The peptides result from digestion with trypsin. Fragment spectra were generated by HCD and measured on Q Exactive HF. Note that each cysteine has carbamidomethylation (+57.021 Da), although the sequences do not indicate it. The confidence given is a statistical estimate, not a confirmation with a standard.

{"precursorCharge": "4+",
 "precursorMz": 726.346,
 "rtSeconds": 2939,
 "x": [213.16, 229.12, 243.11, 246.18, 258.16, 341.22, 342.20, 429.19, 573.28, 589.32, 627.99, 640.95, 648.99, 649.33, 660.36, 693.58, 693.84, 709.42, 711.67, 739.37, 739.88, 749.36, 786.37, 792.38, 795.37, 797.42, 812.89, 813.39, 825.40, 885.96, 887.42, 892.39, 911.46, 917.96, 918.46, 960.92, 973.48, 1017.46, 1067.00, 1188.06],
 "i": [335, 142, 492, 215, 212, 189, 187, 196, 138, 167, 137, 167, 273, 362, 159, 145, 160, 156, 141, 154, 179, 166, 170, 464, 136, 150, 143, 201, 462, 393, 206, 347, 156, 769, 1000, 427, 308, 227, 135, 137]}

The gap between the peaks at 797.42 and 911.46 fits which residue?
Here the gap is 114.04, a match for asparagine (N) with its residue mass of 114.04.

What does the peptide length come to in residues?
The peptide is 26 residues long.

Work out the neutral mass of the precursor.
2901.355 Da [(m/z − 1.00728) × 4].

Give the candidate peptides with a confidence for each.
GGQWVEIVLHGESYSDAYNHAAELEK (very high)

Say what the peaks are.
y5 (589.32), y6 +A (660.36), y7 +H (797.42), y8 +N (911.46), y10^2 +AY (573.28), y16^2 (892.39), y17^2 +H (960.92), y17^3 (640.95), y18^2 +L (1017.46), y19^2 +V (1067.00), y19^3 (711.67), y20^3 +I (749.36), y21^2 +E (1188.06), y21^3 (792.38), y22^3 +V (825.40), y23^3 +W (887.42), b3 +GGQ (243.11), b4 +W (429.19), b15-18^2 (812.89), int. IV (213.16), int. VE (229.12), int. VEI (342.20), b15-18^2 isotope (813.39)

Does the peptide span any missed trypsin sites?
Missed cleavages: none.

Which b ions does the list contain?
b3 and b4.

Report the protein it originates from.
L-threonine dehydratase (ilvA, Q0KEJ4), residues 120 to 145.

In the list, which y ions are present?
y5, y6, y7, y8, y10, y16, y17, y18, y19, y20, y21, y22 and y23.